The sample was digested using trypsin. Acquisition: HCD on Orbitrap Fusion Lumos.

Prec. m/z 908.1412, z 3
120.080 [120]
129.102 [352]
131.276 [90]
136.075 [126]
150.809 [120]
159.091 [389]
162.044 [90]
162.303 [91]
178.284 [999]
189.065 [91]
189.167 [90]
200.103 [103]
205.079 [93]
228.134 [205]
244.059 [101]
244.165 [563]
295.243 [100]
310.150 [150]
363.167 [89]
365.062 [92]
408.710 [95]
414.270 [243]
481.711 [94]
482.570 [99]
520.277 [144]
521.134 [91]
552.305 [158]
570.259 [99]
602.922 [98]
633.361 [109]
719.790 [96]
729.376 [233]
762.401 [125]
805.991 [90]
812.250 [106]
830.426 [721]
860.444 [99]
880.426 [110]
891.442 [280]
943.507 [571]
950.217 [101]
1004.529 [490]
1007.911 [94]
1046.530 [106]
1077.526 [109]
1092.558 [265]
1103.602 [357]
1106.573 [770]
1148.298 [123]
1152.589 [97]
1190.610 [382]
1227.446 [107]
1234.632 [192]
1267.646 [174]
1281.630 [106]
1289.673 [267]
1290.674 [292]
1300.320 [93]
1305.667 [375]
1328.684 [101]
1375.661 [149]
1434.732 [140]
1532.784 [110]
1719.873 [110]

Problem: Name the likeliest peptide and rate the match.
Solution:
1. IKDYLEELWVQAQYITDAEGLPK (confidence 99%)

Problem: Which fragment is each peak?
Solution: 129.102 [y1-H2O+], 136.075 [imm Y], 159.091 [imm W], 200.103 [int(QA)], 228.134 [int(VQ)], 244.165 [y2+], 363.167 [int(AQY)], 414.270 [y4+], 520.277 [b4+], 633.361 [b5+], 729.376 [y7+], 762.401 [b6+], 830.426 [y8+], 891.442 [b7+], 943.507 [y9+], 1004.529 [b8+], 1106.573 [y10+], 1190.610 [b9+], 1234.632 [y11+], 1289.673 [b10+], 1290.674 [b10+ isotope], 1305.667 [y12+], 1532.784 [y14+]

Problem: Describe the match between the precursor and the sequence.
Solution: Since the calculated m/z is 908.1373, the error works out to +4.3 ppm.